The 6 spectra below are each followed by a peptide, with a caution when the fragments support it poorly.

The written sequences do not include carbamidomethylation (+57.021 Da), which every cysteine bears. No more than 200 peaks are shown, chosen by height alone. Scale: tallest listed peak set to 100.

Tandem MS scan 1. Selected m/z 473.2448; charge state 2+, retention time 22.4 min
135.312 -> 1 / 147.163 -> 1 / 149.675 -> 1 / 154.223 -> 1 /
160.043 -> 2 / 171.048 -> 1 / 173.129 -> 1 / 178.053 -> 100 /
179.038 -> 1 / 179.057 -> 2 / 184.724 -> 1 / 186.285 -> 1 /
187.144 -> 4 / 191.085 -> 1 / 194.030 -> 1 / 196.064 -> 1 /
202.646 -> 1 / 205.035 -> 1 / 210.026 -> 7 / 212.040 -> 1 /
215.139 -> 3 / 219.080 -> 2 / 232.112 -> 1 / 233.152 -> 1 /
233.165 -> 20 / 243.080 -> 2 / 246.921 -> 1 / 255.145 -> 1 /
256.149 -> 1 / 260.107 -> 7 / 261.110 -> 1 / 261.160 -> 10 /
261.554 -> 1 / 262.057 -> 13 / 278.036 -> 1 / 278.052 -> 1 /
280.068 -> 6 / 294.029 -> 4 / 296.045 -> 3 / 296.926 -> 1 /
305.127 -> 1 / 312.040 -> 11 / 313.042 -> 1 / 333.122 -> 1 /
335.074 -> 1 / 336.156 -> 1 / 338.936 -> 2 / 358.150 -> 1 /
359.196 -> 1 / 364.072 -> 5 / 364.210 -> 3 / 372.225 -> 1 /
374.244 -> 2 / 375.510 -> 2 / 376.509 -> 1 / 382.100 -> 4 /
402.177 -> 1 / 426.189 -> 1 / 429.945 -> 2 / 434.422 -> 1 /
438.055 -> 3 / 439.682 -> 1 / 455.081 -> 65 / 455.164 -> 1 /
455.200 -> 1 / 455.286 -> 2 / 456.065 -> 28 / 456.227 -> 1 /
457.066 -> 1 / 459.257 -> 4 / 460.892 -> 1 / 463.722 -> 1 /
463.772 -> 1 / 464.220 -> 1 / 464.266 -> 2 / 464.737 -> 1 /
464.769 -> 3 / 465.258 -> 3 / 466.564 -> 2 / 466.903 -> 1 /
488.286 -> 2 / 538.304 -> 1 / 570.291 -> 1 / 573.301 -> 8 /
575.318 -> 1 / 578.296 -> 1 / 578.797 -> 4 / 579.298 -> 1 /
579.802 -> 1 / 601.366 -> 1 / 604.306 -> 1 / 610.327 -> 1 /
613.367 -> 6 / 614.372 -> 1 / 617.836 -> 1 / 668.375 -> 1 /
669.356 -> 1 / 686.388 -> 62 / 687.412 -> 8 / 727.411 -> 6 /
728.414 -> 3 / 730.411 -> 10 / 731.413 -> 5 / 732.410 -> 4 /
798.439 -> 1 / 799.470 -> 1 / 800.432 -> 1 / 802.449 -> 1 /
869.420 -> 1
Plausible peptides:
1. SMNPVELR (prob. 80%)
Precursor neutral mass: 944.475 Da
Fragment assignments:
mz,ion
613.37,y_5
727.41,y_6
364.21,y_6++
219.08,b_2
333.12,b_3
191.09,a_2
305.13,a_3
464.74,precursor-NH3++
614.37,y_5 isotope
728.41,y_6 isotope

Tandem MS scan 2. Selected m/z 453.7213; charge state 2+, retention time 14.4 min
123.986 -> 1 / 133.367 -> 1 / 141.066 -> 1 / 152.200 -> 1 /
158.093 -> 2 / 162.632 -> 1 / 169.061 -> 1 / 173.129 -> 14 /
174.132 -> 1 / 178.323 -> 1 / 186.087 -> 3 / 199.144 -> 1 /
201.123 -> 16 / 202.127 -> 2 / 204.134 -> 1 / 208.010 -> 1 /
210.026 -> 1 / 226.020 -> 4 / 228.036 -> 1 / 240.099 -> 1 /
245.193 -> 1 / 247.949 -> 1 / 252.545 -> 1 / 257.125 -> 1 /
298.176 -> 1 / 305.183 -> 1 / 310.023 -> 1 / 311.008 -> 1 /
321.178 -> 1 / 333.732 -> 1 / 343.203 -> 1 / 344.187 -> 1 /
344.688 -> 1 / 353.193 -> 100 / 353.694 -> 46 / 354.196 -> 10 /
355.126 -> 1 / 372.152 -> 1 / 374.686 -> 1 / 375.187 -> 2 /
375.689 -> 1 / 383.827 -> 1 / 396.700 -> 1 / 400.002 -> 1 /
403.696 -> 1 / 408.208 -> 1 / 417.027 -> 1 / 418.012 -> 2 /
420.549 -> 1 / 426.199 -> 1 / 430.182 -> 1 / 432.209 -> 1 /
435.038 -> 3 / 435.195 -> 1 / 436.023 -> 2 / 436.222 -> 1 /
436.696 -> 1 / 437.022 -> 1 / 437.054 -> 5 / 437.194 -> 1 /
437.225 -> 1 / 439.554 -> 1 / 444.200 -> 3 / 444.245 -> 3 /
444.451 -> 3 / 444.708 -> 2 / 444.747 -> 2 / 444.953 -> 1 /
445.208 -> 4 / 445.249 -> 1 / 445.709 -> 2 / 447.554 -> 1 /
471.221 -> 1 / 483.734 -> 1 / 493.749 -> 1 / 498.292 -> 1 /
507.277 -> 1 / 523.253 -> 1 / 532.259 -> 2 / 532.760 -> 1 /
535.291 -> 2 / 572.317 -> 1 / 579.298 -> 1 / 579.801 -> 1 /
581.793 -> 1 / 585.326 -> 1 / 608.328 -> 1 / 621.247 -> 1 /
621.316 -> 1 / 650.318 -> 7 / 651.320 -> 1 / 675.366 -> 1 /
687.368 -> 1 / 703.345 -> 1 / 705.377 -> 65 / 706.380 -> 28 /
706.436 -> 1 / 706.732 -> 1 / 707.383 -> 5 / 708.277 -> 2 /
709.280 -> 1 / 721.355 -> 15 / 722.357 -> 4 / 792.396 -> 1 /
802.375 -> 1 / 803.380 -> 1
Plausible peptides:
1. NAADVMTGK (prob. 90%)
Mods: none
Calculated mass: 905.4277 Da
Mass error: +0.4 ppm
Cleavages seen: 7 of 8
Precursor neutral mass: 905.428 Da
Fragment assignments:
mz,ion
204.13,y_2
305.18,y_3
436.22,y_4
535.29,y_5
650.32,y_6
721.36,y_7
792.40,y_8
396.70,y_8++
186.09,b_2
257.13,b_3
372.15,b_4
471.22,b_5
703.35,y_7-H2O
169.06,b_2-NH3
240.10,b_3-NH3
355.13,b_4-NH3
158.09,a_2
445.21,precursor-NH3++
445.71,precursor-NH3++ isotope
651.32,y_6 isotope
722.36,y_7 isotope

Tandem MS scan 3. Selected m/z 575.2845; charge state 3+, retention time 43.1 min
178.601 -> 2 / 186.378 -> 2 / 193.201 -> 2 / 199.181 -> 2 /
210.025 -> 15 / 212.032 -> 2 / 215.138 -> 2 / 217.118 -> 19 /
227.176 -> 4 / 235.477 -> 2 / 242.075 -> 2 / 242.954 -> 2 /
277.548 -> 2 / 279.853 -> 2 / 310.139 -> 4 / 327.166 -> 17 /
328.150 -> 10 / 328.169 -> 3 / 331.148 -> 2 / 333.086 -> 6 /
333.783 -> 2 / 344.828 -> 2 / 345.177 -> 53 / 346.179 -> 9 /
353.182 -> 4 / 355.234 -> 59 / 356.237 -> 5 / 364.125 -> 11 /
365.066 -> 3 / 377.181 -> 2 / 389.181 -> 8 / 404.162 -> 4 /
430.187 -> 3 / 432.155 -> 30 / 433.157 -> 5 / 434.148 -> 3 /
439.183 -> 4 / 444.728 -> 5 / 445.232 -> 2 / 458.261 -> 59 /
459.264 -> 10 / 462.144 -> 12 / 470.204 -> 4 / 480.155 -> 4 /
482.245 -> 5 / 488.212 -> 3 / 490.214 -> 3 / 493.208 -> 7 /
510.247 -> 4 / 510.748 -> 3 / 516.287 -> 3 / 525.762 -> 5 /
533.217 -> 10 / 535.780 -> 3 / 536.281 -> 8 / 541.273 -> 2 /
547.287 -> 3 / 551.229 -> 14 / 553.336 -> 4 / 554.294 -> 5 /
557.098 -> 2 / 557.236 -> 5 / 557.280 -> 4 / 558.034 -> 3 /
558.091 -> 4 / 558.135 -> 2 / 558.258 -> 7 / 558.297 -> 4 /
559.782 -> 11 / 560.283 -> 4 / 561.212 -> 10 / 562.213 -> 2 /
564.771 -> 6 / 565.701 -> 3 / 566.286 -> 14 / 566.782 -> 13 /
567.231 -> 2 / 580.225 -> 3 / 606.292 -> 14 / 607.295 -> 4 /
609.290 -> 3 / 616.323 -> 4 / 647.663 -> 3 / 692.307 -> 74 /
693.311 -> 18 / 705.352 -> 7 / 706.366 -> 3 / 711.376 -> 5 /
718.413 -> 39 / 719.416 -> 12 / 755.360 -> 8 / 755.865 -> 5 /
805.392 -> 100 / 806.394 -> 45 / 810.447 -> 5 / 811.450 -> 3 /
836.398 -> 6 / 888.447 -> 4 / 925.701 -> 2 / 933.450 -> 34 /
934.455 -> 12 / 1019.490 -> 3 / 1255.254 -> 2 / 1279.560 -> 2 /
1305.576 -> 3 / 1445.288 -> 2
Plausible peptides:
1. TLMAVDSAVMVIDCAK (prob. 90%)
Mods: only the fixed ones
Calculated mass: 1722.8355 Da
Mass error: -2.2 ppm
Cleavages seen: 6 of 15
From protein: Peptide chain release factor 3 (prfC, Q99V72)
Precursor neutral mass: 1722.832 Da
Fragment assignments:
mz,ion
493.21,y_4
606.29,y_5
705.35,y_6
353.18,y_6++
836.40,y_7
755.36,y_14++
215.14,b_2
516.29,b_5
888.45,b_9
1019.49,b_10
607.30,y_5 isotope
755.87,y_14++ isotope

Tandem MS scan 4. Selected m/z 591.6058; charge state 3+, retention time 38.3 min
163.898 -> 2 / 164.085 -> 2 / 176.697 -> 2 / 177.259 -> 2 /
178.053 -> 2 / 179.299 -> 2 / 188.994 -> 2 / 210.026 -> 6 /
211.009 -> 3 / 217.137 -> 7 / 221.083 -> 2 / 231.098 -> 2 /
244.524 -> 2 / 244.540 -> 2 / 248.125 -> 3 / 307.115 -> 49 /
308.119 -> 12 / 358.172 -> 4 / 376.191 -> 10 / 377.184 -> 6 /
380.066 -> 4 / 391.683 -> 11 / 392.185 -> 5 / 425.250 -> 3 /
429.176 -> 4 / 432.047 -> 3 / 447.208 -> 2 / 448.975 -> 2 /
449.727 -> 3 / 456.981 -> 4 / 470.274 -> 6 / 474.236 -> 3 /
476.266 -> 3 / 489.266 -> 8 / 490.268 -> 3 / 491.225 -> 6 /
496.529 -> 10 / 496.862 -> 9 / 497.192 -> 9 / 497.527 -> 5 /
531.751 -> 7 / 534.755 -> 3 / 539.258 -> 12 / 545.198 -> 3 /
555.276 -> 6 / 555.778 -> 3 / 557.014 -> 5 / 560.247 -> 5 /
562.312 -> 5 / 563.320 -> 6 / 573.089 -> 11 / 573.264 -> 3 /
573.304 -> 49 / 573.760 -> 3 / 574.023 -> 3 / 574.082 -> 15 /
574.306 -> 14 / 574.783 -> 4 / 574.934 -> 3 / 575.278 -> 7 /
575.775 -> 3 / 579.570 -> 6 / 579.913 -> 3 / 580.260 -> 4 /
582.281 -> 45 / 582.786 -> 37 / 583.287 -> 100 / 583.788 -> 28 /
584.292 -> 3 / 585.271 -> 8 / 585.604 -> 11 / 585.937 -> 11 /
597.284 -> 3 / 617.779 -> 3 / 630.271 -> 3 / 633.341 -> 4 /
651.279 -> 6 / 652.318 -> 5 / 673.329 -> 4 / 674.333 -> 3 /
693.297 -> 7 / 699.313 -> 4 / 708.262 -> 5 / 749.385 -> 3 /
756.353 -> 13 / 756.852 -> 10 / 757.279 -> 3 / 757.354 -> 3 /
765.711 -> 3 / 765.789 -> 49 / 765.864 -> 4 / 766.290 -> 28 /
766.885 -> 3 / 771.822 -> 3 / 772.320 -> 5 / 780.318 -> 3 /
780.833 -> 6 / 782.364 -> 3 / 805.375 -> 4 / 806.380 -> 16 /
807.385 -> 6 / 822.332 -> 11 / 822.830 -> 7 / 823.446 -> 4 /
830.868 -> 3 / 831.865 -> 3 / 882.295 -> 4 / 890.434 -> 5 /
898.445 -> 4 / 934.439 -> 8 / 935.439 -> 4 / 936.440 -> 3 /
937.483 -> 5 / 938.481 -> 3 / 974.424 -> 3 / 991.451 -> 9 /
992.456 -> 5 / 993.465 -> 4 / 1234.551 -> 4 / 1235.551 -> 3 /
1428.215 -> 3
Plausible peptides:
1. VIAWYDNEWGYSNR (prob. 90%)
Mods: none
Calculated mass: 1771.7954 Da
Mass error: +0.1 ppm
Cleavages seen: 6 of 13
From protein: Glyceraldehyde-3-phosphate dehydrogenase 2 (gapA2, P64180)
Precursor neutral mass: 1771.796 Da
Fragment assignments:
mz,ion
376.19,y_3
539.26,y_4
782.36,y_6
391.68,y_6++
780.83,y_12++
470.27,b_4
633.34,b_5
991.45,b_8
1234.55,b_10
447.21,y_7-H2O++
771.82,y_12-H2O++
772.32,y_12-NH3++
974.42,b_8-NH3
585.60,precursor-H2O+++
392.19,y_6++ isotope
585.94,precursor-H2O+++ isotope
992.46,b_8 isotope
993.47,b_8 2nd isotope
1235.55,b_10 isotope

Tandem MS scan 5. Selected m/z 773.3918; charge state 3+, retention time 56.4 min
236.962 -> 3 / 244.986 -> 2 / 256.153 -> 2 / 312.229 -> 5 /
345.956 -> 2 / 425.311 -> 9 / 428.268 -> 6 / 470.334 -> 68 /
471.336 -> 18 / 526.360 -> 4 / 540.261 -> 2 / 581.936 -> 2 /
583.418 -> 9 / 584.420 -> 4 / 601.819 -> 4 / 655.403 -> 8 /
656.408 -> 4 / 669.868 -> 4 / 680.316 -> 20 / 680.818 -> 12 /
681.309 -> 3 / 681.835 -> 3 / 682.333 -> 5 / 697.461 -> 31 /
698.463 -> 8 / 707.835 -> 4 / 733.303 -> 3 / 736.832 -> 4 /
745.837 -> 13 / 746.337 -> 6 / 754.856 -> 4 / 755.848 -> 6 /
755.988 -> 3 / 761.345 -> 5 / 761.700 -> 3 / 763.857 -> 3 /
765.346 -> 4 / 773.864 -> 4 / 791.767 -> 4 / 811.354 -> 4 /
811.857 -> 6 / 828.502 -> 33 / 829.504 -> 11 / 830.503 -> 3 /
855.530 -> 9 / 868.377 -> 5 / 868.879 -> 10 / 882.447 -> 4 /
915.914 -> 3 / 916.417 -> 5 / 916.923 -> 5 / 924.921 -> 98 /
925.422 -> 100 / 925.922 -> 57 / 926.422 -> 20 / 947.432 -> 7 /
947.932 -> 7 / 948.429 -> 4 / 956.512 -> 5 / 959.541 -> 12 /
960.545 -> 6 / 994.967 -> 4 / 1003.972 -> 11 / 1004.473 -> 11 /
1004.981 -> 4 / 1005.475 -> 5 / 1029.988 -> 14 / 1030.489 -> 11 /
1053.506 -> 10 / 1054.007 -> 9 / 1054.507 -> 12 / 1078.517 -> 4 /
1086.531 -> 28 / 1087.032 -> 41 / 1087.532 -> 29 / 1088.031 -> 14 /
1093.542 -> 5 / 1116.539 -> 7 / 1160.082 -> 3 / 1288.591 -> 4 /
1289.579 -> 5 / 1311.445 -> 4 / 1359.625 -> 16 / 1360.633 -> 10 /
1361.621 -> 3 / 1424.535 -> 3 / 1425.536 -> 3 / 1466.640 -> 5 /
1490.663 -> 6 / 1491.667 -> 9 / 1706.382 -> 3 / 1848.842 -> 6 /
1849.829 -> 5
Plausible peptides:
1. VLVITEDWCGDAMMNLPILK (prob. 99%)
Mods: only the fixed ones
Calculated mass: 2317.1520 Da
Mass error: +0.7 ppm
Cleavages seen: 13 of 19
Precursor neutral mass: 2317.154 Da
Fragment assignments:
mz,ion
470.33,y_4
583.42,y_5
697.46,y_6
828.50,y_7
959.54,y_8
601.82,y_11++
681.84,y_12++
947.43,y_16++
1003.97,y_17++
1053.51,y_18++
312.23,b_3
425.31,b_4
526.36,b_5
655.40,b_6
956.51,b_8
1116.54,b_9
1288.59,b_11
1359.63,b_12
1490.66,b_13
1848.84,b_16
994.97,y_17-H2O++
471.34,y_4 isotope
584.42,y_5 isotope
656.41,b_6 isotope
698.46,y_6 isotope
829.50,y_7 isotope
830.50,y_7 2nd isotope
947.93,y_16++ isotope
948.43,y_16++ 2nd isotope
960.55,y_8 isotope
1004.47,y_17++ isotope
1004.98,y_17++ 2nd isotope
1005.48,y_17++ 3rd isotope
1054.01,y_18++ isotope
1054.51,y_18++ 2nd isotope
1360.63,b_12 isotope
1491.67,b_13 isotope

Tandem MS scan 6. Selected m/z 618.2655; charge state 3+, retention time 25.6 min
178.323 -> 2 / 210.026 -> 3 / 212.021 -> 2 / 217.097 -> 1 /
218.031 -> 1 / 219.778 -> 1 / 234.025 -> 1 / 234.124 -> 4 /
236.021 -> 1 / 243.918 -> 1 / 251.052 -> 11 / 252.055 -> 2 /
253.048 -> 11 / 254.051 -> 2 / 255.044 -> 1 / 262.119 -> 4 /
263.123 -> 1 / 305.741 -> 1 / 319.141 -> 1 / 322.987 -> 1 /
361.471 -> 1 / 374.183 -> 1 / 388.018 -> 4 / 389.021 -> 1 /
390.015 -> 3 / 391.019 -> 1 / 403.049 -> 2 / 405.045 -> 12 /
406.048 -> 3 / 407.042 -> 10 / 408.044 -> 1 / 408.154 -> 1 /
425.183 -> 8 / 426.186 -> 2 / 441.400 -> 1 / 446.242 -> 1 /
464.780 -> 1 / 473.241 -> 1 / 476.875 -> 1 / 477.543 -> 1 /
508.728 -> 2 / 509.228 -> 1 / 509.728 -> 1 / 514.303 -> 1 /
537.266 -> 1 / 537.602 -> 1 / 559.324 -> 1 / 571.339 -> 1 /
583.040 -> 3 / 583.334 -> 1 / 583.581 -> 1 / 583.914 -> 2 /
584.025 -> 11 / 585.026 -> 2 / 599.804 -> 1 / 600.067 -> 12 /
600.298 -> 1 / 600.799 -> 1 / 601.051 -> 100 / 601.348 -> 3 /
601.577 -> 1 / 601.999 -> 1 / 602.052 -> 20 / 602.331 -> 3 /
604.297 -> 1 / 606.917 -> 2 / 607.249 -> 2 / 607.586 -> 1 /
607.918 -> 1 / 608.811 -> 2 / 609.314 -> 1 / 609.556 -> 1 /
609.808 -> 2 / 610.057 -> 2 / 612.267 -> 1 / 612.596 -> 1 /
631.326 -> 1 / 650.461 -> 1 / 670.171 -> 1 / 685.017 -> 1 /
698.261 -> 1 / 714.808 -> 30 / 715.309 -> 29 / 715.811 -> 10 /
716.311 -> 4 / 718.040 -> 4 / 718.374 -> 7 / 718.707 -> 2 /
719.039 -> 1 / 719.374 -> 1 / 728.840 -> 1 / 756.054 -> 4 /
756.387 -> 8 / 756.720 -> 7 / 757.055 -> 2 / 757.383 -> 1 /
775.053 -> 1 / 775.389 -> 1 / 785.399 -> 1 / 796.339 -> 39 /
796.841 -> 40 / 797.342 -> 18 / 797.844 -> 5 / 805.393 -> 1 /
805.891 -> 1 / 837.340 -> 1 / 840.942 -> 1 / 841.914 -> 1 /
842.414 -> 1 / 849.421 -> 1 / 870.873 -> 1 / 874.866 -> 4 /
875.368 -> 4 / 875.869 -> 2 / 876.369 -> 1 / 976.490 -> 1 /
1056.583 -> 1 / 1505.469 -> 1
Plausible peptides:
1. NFYPAEDYHQDYYK (prob. 60%)
Precursor neutral mass: 1851.775 Da
Fragment assignments:
mz,ion
473.24,y_3
508.73,y_7++
714.81,y_11++
476.88,y_11+++
796.34,y_12++
262.12,b_2
425.18,b_3
837.34,b_7
408.15,b_3-NH3
234.12,a_2
612.27,precursor-H2O+++
263.12,b_2 isotope
426.19,b_3 isotope
509.23,y_7++ isotope
509.73,y_7++ 2nd isotope
612.60,precursor-H2O+++ isotope
715.31,y_11++ isotope
715.81,y_11++ 2nd isotope
716.31,y_11++ 3rd isotope
796.84,y_12++ isotope
797.34,y_12++ 2nd isotope
797.84,y_12++ 3rd isotope

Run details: Organism(s): Staphylococcus aureus. The sample: strain: USA300 JE2; material: cells; medium: tryptic soy agar with 100 mM MgCl2; time: 24 h growth; extract: streptavidin enrichment of probe-labelled proteins. Enzymatic digestion was performed using trypsin. The mass spectrometer used was LTQ Orbitrap, with CID as the fragmentation method.